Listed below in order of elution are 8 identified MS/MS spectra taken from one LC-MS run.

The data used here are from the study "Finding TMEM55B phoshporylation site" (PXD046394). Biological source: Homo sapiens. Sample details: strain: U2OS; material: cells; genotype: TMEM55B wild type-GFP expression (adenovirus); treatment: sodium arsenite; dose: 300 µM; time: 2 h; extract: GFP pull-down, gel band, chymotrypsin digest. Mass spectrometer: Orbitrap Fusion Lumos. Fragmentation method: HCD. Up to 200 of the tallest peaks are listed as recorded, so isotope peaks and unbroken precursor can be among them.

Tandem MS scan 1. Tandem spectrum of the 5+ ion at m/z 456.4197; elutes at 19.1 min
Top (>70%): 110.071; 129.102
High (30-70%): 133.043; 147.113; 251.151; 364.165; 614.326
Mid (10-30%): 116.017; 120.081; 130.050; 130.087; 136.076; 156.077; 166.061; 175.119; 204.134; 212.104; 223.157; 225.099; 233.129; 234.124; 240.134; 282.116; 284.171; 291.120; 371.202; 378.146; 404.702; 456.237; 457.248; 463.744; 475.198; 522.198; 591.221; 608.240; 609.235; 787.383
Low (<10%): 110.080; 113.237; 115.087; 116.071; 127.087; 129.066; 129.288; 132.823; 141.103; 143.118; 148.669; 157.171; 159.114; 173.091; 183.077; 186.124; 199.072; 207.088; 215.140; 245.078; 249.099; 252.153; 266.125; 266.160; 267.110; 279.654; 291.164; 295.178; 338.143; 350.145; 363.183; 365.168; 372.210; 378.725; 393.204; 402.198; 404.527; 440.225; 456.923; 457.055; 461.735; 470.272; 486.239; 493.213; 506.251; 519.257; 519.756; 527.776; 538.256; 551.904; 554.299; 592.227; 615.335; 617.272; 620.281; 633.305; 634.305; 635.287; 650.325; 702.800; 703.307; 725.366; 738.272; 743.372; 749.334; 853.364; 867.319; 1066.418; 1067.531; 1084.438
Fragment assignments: 110.071 (immonium H), 129.102 (y(1)-H2O), 130.087 (y(1)-NH3), 147.113 (y(1)), 266.160 (y(2)-H2O), 284.171 (y(2)), 363.183 (y(7)-H2O^2), 371.202 (y(3)), 378.146 (b(7)^2), 470.272 (y(4)), 522.198 (b(5)-NH3), 608.240 (b(6)-H2O), 609.235 (b(6)-NH3), 614.326 (y(6)), 615.335 (y(6) iso1), 702.800 (b(13)-H2O^2), 703.307 (b(13)-H2O^2 iso1), 725.366 (y(7)-H2O), 738.272 (b(7)-NH3), 743.372 (y(7)), 867.319 (b(8)-NH3), 1066.418 (b(10)-NH3), 1067.531 (y(10))
Likeliest peptide: QEHSGSEEAQKPNLEGSVSHK [strong, 90%]
PTMs: none; Matched intensity: 36%; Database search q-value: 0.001; Measured neutral mass: 2277.062 Da

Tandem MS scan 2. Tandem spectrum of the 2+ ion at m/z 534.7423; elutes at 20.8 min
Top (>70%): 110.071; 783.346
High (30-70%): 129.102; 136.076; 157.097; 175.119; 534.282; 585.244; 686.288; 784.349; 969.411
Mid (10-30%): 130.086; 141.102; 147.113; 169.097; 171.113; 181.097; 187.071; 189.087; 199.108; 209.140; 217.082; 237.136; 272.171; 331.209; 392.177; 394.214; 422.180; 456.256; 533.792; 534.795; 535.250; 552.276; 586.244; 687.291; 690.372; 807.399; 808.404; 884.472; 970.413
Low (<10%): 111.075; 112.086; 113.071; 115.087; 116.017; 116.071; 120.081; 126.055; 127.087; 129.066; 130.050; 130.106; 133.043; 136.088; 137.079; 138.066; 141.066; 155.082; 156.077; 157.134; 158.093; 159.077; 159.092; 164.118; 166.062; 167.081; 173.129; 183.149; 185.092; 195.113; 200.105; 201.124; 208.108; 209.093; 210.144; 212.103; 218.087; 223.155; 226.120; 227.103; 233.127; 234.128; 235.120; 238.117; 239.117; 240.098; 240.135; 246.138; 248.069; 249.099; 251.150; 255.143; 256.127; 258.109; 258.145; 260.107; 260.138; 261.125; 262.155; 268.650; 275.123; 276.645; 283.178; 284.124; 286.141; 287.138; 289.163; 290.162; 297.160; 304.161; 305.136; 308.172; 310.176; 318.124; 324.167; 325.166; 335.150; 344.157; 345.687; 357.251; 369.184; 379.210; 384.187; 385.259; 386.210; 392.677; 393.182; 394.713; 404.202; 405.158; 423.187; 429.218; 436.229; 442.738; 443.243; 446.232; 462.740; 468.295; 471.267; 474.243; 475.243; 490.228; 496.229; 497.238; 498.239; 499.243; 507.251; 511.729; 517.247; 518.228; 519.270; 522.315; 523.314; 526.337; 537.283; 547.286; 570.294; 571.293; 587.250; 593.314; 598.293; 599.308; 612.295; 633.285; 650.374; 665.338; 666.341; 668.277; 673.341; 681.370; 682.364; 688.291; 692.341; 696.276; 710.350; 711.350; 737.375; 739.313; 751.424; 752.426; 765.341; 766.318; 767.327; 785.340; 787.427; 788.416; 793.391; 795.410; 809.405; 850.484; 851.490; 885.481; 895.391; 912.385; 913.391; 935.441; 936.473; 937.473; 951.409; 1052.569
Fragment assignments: 112.086 (immonium R-NH3), 129.102 (a(2)), 130.106 (a(2) iso1), 133.043 (immonium C(cam)), 136.076 (immonium Y), 137.079 (immonium Y iso1), 157.097 (b(2)), 158.093 (y(1)-NH3), 175.119 (y(1)), 258.145 (a(3)), 284.124 (y(4)-H2O^2), 286.141 (b(3)), 318.124 (y(2)-NH3), 335.150 (y(2)), 392.177 (y(6)^2), 392.677 (y(6)^2 iso1), 393.182 (y(6)^2 iso2), 405.158 (y(3)-NH3), 422.180 (y(3)), 423.187 (y(3) iso1), 585.244 (y(4)), 586.244 (y(4) iso1), 587.250 (y(4) iso2), 668.277 (y(5)-H2O), 686.288 (y(5)), 687.291 (y(5) iso1), 688.291 (y(5) iso2), 765.341 (y(6)-H2O), 766.318 (y(6)-NH3), 767.327 (y(6)-NH3 iso1), 783.346 (y(6)), 784.349 (y(6) iso1), 912.385 (y(7)), 913.391 (y(7) iso1), 951.409 (y(8)-H2O), 969.411 (y(8)), 970.413 (y(8) iso1)
Likeliest peptide: VGEPTYSC[Carbamidomethyl]R [very strong, 99%]
PTMs: carbamidomethylation on C8; Matched intensity: 37%; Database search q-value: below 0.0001; Measured neutral mass: 1067.470 Da

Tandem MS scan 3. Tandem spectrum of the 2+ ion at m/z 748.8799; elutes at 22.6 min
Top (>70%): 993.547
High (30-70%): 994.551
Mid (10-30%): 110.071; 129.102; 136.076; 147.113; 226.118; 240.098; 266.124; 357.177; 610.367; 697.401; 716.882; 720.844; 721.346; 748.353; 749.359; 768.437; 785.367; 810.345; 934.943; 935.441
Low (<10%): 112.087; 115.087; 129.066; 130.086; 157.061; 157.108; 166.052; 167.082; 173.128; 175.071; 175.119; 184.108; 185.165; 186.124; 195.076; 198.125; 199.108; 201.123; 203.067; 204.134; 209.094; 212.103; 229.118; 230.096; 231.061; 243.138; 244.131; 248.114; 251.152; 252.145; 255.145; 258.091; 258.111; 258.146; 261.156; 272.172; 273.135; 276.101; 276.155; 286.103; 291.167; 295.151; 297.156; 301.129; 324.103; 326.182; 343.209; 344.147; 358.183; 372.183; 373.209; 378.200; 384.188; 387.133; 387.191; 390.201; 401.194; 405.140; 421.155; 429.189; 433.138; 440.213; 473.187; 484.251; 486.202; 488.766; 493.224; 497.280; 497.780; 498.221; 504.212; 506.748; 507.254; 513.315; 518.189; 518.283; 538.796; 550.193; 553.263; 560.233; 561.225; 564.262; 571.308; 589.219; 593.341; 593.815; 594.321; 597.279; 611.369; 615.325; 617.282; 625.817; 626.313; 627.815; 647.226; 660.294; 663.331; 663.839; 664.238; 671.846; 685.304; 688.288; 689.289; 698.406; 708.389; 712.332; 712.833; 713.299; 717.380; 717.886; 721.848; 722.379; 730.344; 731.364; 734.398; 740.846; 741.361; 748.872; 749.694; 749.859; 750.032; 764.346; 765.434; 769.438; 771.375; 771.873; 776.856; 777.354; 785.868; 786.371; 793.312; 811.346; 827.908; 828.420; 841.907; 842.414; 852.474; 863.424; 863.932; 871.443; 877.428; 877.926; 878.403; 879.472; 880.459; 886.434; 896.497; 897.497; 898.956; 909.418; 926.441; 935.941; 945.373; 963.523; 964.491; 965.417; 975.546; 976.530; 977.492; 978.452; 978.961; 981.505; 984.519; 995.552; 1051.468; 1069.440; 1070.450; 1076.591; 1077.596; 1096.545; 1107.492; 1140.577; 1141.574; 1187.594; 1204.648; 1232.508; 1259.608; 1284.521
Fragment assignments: 112.087 (immonium R-NH3), 157.108 (y(1)-H2O), 175.119 (y(1)), 201.123 (a(2)), 229.118 (b(2)), 255.145 (y(2)-NH3), 272.172 (y(2)), 297.156 (int(PQA)), 326.182 (y(3)-NH3), 343.209 (y(3)), 357.177 (b(3)), 358.183 (b(3) iso1), 384.188 (int(PQAS)), 440.213 (b(4)-CH4SO), 486.202 (b(4)-H2O), 488.766 (y(10)-NH3^2), 497.280 (y(10)^2), 497.780 (y(10)^2 iso1), 504.212 (b(4)), 513.315 (y(5)), 593.341 (y(6)-NH3), 610.367 (y(6)), 611.369 (y(6) iso1), 625.817 (y(12)-H2O^2), 697.401 (y(7)), 698.406 (y(7) iso1), 716.882 (prec-CH4SO^2), 717.380 (prec-CH4SO^2 iso1), 717.886 (prec-CH4SO^2 iso2), 768.437 (y(8)), 769.438 (y(8) iso1), 879.472 (y(9)-NH3), 896.497 (y(9)), 897.497 (y(9) iso1), 975.546 (y(10)-H2O), 976.530 (y(10)-NH3), 993.547 (y(10)), 994.551 (y(10) iso1), 995.552 (y(10) iso2), 1076.591 (y(11)-CH4SO), 1077.596 (y(11)-CH4SO iso1), 1140.577 (y(11)), 1141.574 (y(11) iso1), 1204.648 (y(12)-CH4SO)
Likeliest peptide: VEQM[Oxidation]PQASPGLAPR [very strong, 99%]
PTMs: oxidation on M4; Matched intensity: 36%; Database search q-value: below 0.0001; Measured neutral mass: 1495.745 Da
Further peaks fit a co-eluting peptide: GAHYC[Carbamidomethyl]VPC[Carbamidomethyl]YENK, 2+, precursor 749.32. Ions: 129.066 (b(2)), 147.113 (y(1)), 261.156 (y(2)), 266.124 (b(3)), 390.201 (y(3)), 429.189 (b(4)), 553.263 (y(4)), 589.219 (b(5)), 688.288 (b(6)), 810.345 (y(6)), 909.418 (y(7)), 945.373 (b(8)), 1069.440 (y(8)), 1232.508 (y(9))

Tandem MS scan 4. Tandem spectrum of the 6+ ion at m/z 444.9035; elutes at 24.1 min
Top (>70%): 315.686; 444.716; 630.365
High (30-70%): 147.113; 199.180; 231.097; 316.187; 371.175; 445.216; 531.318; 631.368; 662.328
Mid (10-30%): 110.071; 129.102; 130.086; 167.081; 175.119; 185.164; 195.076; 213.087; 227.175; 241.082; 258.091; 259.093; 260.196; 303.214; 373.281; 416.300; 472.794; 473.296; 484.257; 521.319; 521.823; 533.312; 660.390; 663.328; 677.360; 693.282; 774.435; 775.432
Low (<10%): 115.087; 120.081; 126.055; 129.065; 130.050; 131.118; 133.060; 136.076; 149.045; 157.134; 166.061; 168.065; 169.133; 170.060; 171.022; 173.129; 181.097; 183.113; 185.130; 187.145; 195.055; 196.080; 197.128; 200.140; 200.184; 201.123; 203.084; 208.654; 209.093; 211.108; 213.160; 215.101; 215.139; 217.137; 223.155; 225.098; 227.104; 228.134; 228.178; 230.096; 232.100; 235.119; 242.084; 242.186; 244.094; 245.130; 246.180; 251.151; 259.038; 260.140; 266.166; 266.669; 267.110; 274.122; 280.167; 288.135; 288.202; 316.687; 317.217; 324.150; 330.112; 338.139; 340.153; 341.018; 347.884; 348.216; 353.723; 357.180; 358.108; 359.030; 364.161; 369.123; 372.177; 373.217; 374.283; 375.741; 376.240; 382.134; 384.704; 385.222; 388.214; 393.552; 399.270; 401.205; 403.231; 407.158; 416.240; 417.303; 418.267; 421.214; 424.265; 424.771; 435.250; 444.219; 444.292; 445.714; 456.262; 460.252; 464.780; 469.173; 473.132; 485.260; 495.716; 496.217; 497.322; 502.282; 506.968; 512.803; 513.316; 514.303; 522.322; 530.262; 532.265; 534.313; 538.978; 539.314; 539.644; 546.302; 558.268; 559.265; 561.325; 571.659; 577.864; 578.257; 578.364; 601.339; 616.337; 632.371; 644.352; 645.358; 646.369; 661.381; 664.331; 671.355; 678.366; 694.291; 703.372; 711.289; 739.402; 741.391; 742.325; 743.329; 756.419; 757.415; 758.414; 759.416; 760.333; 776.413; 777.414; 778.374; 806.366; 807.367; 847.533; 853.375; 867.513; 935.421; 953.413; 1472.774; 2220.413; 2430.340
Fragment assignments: 110.071 (immonium H), 175.119 (y(1)), 215.139 (a(2)), 303.214 (y(2)), 347.884 (y(9)^3), 348.216 (y(9)^3 iso1), 375.741 (y(6)^2), 376.240 (y(6)^2 iso1), 424.265 (y(7)^2), 424.771 (y(7)^2 iso1), 472.794 (y(8)^2), 473.296 (y(8)^2 iso1), 497.322 (y(4)), 512.803 (y(9)-NH3^2), 521.319 (y(9)^2), 521.823 (y(9)^2 iso1), 522.322 (y(9)^2 iso2), 538.978 (y(14)^3), 539.314 (y(14)^3 iso1), 539.644 (y(14)^3 iso2), 577.864 (y(10)^2), 578.257 (b(5)-H2O), 578.364 (y(10)^2 iso1), 693.282 (b(6)-H2O), 694.291 (b(6)-H2O iso1), 711.289 (b(6)), 806.366 (b(7)-H2O), 807.367 (b(7)-H2O iso1), 847.533 (y(7)), 935.421 (b(8)-H2O), 953.413 (b(8))
Likeliest peptide: ELSHEDLEPPPEHIPPPPRPPKR [strong, 90%]
PTMs: none; Matched intensity: 14%; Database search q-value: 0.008; Measured neutral mass: 2663.377 Da

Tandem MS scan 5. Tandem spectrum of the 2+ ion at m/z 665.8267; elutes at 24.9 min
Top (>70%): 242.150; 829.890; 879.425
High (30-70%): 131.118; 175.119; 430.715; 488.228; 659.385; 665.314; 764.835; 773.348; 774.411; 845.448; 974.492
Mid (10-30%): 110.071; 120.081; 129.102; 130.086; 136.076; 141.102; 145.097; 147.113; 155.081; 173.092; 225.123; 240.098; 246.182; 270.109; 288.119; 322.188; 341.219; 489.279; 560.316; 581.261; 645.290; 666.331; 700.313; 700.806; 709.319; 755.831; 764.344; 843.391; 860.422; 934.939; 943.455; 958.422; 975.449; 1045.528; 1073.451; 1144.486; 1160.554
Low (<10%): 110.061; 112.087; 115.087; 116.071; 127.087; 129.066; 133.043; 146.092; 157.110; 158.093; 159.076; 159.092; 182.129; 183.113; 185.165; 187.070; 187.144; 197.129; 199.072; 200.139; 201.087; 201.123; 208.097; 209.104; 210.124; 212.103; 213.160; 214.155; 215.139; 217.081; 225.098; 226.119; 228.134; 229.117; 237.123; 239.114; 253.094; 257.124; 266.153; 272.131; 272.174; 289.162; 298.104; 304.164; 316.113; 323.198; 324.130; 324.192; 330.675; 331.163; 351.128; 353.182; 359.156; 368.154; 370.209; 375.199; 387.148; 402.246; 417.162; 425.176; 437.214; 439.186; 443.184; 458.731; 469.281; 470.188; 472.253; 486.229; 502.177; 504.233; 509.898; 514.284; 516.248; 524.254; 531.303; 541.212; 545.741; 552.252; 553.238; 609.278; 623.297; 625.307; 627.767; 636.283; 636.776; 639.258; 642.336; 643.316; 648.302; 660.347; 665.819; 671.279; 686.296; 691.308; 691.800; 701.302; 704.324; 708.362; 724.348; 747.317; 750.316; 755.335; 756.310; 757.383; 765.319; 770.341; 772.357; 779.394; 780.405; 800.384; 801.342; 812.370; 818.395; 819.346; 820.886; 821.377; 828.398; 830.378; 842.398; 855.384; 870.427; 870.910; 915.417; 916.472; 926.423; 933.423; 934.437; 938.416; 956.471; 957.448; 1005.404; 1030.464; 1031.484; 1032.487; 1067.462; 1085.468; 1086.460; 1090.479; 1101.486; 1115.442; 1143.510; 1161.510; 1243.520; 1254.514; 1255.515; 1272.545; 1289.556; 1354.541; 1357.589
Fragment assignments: 110.071 (immonium H), 129.102 (y(1)-H2O), 130.086 (y(1)-NH3), 147.113 (y(1)), 159.092 (immonium W), 246.182 (y(2)), 272.174 (a(2)), 304.164 (y(5)^2), 458.731 (y(8)^2), 516.248 (y(9)^2), 552.252 (b(4)), 609.278 (y(10)^2), 623.297 (b(5)), 708.362 (y(6)), 724.348 (b(6)), 779.394 (y(7)), 855.384 (b(7)), 938.416 (b(8)-H2O), 1031.484 (y(9)), 1032.487 (y(9) iso1), 1067.462 (b(9)-H2O), 1085.468 (b(9))
Likeliest peptide: LWDHATMTEVK [strong, 90%]
PTMs: none; Matched intensity: 9%; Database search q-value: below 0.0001; Measured neutral mass: 1329.639 Da
Further peaks fit a co-eluting peptide: ATDAEADVASLNR, 2+, precursor 666.82. Ions: 173.092 (b(2)), 175.119 (y(1)), 288.119 (b(3)), 289.162 (y(2)), 359.156 (b(4)), 402.246 (y(3)), 489.279 (y(4)), 560.316 (y(5)), 659.385 (y(6)), 774.411 (y(7)), 845.448 (y(8)), 974.492 (y(9)), 1045.528 (y(10)), 1160.554 (y(11))

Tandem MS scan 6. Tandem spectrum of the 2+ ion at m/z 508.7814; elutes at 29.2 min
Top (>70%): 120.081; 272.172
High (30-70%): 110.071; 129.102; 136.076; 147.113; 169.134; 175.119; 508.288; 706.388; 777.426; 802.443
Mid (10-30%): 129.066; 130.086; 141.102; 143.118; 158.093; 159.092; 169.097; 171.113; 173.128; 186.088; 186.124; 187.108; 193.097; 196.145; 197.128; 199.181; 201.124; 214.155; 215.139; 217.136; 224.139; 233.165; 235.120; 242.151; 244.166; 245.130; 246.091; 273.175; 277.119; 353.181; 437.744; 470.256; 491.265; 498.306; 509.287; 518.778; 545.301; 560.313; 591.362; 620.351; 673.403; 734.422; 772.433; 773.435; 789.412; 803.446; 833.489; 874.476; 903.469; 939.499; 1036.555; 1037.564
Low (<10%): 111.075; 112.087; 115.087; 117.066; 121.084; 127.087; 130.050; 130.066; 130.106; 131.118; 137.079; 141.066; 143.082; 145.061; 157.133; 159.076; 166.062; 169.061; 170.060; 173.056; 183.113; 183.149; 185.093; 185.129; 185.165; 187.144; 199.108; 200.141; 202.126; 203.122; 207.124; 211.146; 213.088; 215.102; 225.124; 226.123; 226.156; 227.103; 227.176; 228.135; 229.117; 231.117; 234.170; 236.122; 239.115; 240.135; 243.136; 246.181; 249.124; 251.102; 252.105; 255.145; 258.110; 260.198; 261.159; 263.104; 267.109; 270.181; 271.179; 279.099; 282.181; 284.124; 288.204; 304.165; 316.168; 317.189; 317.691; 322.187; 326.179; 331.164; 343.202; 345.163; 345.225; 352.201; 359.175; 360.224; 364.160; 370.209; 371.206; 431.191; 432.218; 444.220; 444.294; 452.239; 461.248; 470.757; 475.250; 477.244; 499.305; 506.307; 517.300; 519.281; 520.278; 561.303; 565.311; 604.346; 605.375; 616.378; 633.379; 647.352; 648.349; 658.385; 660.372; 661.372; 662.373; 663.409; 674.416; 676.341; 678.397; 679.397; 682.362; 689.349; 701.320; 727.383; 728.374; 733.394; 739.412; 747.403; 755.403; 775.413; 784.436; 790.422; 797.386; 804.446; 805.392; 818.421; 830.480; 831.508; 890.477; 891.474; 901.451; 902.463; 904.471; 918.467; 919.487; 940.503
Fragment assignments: 112.087 (immonium R-NH3), 158.093 (y(1)-NH3), 175.119 (y(1)), 217.136 (a(2)), 245.130 (b(2)), 304.165 (y(2)), 359.175 (b(3)), 432.218 (y(3)), 452.239 (y(7)^2), 545.301 (y(4)), 658.385 (y(5)), 755.403 (y(6)-NH3), 772.433 (y(6)), 773.435 (y(6) iso1), 903.469 (y(7)), 904.471 (y(7) iso1)
Likeliest peptide: LMNLLQER [strong, 90%]
PTMs: none; Matched intensity: 10%; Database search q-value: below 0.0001; Measured neutral mass: 1015.548 Da
Further peaks fit a co-eluting peptide: GSPADFVGLR, 2+, precursor 509.77. Ions: 145.061 (b(2)), 288.204 (y(2)), 345.225 (y(3)), 444.294 (y(4)), 591.362 (y(5)), 706.388 (y(6)), 777.426 (y(7)), 874.476 (y(8))

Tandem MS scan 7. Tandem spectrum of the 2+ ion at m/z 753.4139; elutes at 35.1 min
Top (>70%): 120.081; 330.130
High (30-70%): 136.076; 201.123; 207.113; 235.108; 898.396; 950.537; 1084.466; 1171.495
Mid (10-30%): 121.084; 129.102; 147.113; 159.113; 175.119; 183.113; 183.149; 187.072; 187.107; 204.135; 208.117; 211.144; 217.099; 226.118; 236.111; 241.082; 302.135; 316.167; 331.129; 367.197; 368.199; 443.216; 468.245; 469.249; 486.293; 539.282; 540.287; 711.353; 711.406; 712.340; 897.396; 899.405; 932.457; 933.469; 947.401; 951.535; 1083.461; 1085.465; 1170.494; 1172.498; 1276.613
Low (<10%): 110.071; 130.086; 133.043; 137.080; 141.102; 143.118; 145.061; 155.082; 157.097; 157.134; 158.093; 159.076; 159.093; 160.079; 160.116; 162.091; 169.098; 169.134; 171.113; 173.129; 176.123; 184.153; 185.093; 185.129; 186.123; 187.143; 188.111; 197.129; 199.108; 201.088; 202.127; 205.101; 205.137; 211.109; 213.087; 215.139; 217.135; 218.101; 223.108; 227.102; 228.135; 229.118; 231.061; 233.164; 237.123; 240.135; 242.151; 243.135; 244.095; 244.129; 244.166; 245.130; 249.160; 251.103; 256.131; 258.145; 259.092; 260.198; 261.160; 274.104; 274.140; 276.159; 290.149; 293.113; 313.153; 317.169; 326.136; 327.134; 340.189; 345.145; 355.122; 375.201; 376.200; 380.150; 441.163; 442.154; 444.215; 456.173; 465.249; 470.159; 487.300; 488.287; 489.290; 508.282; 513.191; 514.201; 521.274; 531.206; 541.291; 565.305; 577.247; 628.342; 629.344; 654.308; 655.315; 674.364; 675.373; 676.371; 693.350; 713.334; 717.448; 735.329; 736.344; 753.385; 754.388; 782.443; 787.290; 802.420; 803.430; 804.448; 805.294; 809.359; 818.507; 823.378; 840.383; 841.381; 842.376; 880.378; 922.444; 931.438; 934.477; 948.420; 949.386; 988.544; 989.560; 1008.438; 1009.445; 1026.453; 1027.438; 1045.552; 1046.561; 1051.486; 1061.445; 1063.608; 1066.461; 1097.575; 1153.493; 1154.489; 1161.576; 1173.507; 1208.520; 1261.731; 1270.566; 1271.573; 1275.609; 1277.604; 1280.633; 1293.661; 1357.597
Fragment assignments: 129.102 (y(1)-H2O), 130.086 (y(1)-NH3), 147.113 (y(1)), 241.082 (b(2)-H2O), 258.145 (y(2)-H2O), 259.092 (b(2)), 276.159 (y(2)), 302.135 (a(3)), 330.130 (b(3)), 443.216 (b(4)), 444.215 (b(4) iso1), 486.293 (y(4)), 487.300 (y(4) iso1), 711.406 (y(6)), 782.443 (y(7)), 950.537 (y(9)), 951.535 (y(9) iso1), 1063.608 (y(10))
Likeliest peptide: [Acetyl]-TDALLPAAPQPLEK [very strong, 98%]
PTMs: acetylation on the N-terminus; Matched intensity: 16%; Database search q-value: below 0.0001; Measured neutral mass: 1504.813 Da
Further peaks fit a co-eluting peptide: FSVSGEGEGDATYGK, 2+, precursor 752.33. Ions: 204.135 (y(2)), 235.108 (b(2)), 367.197 (y(3)), 468.245 (y(4)), 539.282 (y(5)), 654.308 (y(6)), 897.396 (y(9)), 1083.461 (y(11)), 1170.494 (y(12))

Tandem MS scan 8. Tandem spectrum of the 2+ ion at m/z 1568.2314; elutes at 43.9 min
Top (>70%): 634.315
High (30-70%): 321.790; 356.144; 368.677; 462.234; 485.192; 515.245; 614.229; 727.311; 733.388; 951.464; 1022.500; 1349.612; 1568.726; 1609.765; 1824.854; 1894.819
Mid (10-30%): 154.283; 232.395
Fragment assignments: 356.144 (int(EPE)), 462.234 (y(3)), 515.245 (b(5)), 614.229 (int(PEEEE)), 634.315 (y(5)), 727.311 (int(PEEEEL)), 733.388 (y(6)), 951.464 (y(8)), 1022.500 (y(9)), 1609.765 (y(14))
Likeliest peptide: AVTNEPEEEELATLSEEEIAM[Oxidation]AVTAWEK [strong, 90%]
PTMs: oxidation on M21; Matched intensity: 62%; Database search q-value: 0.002; Measured neutral mass: 3134.448 Da